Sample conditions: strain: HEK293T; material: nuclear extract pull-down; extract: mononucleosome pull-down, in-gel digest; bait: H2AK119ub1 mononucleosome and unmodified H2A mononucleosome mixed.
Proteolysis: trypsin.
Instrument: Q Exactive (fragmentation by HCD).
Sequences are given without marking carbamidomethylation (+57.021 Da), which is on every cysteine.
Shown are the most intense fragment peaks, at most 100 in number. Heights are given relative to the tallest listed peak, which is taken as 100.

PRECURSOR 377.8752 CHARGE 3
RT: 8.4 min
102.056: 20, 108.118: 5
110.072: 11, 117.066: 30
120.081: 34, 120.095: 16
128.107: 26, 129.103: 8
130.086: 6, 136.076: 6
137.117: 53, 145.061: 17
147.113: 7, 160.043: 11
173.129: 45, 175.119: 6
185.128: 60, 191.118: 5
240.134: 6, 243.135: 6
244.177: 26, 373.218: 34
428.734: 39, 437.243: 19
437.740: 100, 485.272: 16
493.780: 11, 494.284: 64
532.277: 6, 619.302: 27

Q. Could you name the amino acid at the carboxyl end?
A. R, that is, arginine.

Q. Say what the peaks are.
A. y1 +R(+10.01) at 185.13, y3(2+) +K(+8.01)R(+10.01) at 244.18, y5(2+) +EE at 373.22, y6(2+) +E at 437.74, y7(2+) +L at 494.28, b2 +GS at 145.06, y6-H2O(2+) at 428.73, y7-H2O(2+) at 485.27, b3-H2O at 240.13, a2 at 117.07, int(LE) at 243.14, E immonium at 102.06

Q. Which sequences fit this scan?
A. GSLEEEK(+8.01)R(+10.01)R(+10.01) (firm)

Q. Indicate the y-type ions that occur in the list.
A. y1, y3, y5, y6 and y7.

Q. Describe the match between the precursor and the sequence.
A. Using the theoretical m/z of 377.8752, one obtains an error of 0.0 ppm.

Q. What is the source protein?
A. Nuclear mitotic apparatus protein 1 (NUMA1, Q14980), residues 716 to 724.

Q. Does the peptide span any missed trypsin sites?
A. None were missed.